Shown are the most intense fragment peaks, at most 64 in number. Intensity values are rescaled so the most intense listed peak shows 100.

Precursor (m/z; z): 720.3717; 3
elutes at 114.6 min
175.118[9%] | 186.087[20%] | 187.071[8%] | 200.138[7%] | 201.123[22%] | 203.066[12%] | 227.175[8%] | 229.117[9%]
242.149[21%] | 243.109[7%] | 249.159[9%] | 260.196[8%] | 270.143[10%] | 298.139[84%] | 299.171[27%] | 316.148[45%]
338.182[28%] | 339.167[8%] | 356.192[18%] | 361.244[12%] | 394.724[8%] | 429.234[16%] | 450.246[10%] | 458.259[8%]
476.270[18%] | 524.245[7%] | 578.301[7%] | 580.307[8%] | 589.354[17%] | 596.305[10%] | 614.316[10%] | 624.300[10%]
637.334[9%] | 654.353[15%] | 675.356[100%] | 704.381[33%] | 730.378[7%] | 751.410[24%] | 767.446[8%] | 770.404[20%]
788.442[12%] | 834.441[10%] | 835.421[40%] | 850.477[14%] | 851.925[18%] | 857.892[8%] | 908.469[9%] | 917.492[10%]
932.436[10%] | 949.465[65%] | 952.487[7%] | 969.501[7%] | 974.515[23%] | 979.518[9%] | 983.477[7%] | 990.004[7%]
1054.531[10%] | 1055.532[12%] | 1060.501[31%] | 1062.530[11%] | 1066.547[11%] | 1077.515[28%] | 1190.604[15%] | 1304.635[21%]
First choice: DSILGQLQNLQNMDLDTIK
Confidence: 99%
Modifications: none | Calculated mass: 2158.0940 Da | Error: -0.3 ppm | From protein: Complexin-4 (Cplx4, Q80WM3) | Organism: Mus musculus | Neutral mass: 2158.093 Da | Stretches of unproven order: D1-S2, G5-Q6, L7-Q8, I18-K19
Fragment matches:
175.118[9%] = unassigned | 186.087[20%] = internal GQ | 187.071[8%] = unassigned | 200.138[7%] = unassigned | 201.123[22%] = internal SI | 203.066[12%] = b2 | 227.175[8%] = internal IL | 229.117[9%] = internal DL
242.149[21%] = internal QL | 243.109[7%] = internal QN | 249.159[9%] = unassigned | 260.196[8%] = y2 | 270.143[10%] = unassigned | 298.139[84%] = b3-H2O | 299.171[27%] = internal LGQ | 316.148[45%] = b3
338.182[28%] = unassigned | 339.167[8%] = unassigned | 356.192[18%] = internal LQN | 361.244[12%] = y3 | 394.724[8%] = unassigned | 429.234[16%] = b4 | 450.246[10%] = unassigned | 458.259[8%] = y4-H2O
476.270[18%] = y4 | 524.245[7%] = unassigned | 578.301[7%] = unassigned | 580.307[8%] = unassigned | 589.354[17%] = y5 | 596.305[10%] = b6-H2O | 614.316[10%] = b6 | 624.300[10%] = unassigned
637.334[9%] = unassigned | 654.353[15%] = unassigned | 675.356[100%] = unassigned | 704.381[33%] = y6 | 730.378[7%] = unassigned | 751.410[24%] = unassigned | 767.446[8%] = unassigned | 770.404[20%] = unassigned
788.442[12%] = unassigned | 834.441[10%] = unassigned | 835.421[40%] = y7 | 850.477[14%] = unassigned | 851.925[18%] = unassigned | 857.892[8%] = unassigned | 908.469[9%] = unassigned | 917.492[10%] = unassigned
932.436[10%] = y8-NH3 | 949.465[65%] = y8 | 952.487[7%] = unassigned | 969.501[7%] = b9 | 974.515[23%] = unassigned | 979.518[9%] = unassigned | 983.477[7%] = unassigned | 990.004[7%] = unassigned
1054.531[10%] = unassigned | 1055.532[12%] = unassigned | 1060.501[31%] = y9-NH3 | 1062.530[11%] = unassigned | 1066.547[11%] = unassigned | 1077.515[28%] = y9 | 1190.604[15%] = y10 | 1304.635[21%] = y11

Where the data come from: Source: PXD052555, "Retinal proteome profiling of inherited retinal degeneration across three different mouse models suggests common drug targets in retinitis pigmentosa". The sample was sourced from Mus musculus. Retinal proteomes of inherited retinal degeneration mouse models were compared with age- and sex-matched wild-type mice to find shared disease pathways and possible drug targets in retinitis pigmentosa. This set holds the rd10 cohort reared in darkness to postnatal day 28, then moved to cyclic light and sampled at postnatal day 38, with 6 rd10 and 6 wild-type retinas analysed by data-dependent acquisition. Conditions of this sample: material: retina; genotype: wild type; health: healthy; time: postnatal day 38; setting: dark rearing to postnatal day 28, then cyclic light rearing for 9 days; sex: female. For digestion, trypsin was used. The fragmentation method was HCD, and the measurements were made on Q Exactive.